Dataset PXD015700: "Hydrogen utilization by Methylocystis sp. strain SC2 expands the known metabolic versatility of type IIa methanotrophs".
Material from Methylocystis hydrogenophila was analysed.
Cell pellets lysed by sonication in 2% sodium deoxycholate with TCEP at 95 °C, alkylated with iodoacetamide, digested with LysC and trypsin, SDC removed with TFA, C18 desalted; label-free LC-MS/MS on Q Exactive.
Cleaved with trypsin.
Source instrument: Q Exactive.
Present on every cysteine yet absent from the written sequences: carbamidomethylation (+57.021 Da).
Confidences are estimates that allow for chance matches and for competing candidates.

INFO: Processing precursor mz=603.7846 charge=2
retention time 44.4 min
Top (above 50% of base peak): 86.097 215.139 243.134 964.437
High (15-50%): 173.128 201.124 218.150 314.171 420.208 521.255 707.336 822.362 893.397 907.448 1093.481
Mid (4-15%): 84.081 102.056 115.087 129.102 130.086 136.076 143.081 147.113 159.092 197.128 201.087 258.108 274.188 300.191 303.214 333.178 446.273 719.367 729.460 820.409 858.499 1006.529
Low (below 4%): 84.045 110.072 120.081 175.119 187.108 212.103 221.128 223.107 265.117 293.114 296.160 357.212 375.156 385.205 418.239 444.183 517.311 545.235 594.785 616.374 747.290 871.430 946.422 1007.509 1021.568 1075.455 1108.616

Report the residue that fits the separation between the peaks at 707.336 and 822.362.
A difference of 115.026 is observed; it matches aspartate (D), residue mass 115.027.

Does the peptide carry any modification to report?
No, none to report.

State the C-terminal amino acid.
Lysine, written K.

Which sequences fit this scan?
#1 LEAADWTSDAK (almost certain, 99%)

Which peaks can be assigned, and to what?
mz,ion
147.113,y1
218.150,y2
333.178,y3
420.208,y4
521.255,y5
707.336,y6
822.362,y7
893.397,y8
964.437,y9
1093.481,y10
243.134,b2
314.171,b3
385.205,b4
129.102,y1-H2O
130.086,y1-NH3
201.124,y2-NH3
946.422,y9-H2O
296.160,b3-H2O
215.139,a2
357.212,a4
594.785,prec-H2O++
115.087,int AA-CO
143.081,int AA
201.087,int EA
258.108,int AAD
84.045,imm. E-H2O
84.081,imm. K-NH3
86.097,imm. L/I
102.056,imm. E
159.092,imm. W
Probably co-isolated: VSYELVVDKR (2+, m/z 604.34): y1 175.119, b2 187.108, y2 303.214, y3 418.239, y4 517.311, y5 616.374, y6 729.460, y7 858.499, y8 1021.568